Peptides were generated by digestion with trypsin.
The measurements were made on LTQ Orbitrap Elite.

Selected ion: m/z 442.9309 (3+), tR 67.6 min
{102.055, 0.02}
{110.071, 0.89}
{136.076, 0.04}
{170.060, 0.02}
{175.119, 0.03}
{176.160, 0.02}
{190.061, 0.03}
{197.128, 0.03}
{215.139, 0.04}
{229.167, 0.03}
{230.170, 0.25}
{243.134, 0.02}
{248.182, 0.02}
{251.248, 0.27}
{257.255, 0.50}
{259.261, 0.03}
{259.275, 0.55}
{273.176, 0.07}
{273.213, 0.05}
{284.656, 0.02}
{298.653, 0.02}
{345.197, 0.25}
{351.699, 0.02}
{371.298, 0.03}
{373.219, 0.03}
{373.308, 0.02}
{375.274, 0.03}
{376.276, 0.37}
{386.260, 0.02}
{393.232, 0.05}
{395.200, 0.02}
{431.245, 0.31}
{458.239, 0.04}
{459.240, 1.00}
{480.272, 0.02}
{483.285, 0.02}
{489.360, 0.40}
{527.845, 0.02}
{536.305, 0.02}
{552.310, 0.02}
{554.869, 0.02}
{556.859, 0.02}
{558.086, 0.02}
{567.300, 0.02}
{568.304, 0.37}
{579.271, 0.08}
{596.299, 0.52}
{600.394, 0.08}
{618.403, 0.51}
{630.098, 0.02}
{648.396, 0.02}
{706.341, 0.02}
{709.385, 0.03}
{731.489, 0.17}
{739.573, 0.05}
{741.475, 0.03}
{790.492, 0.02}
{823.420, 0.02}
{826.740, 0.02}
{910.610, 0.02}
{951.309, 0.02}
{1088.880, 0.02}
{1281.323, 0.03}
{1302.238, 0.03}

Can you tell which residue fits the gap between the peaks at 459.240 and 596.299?
The gap amounts to 137.059; the matching residue is histidine (H) at residue mass 137.059.

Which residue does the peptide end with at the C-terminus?
Lysine, symbol K.

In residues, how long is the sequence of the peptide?
7 residues long.

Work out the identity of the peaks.
102.055: Imm-E; 110.071: Imm-H; 215.139: LE-CO internal; 230.170: whole tag; 243.134: LE internal; 298.653: b_3²⁺; 345.197: b_1; 376.276: y_1; 431.245: a_2; 459.240: b_2; 483.285: y_6-NH3²⁺; 489.360: y_2; 568.304: a_3; 579.271: b_3-NH3; 596.299: b_3; 600.394: y_3-H2O; 618.403: y_3; 709.385: b_4; 731.489: y_4

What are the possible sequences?
[TMT6plex]-DNHLEIK[TMT6plex]
Match probability: 98%
Close rivals: none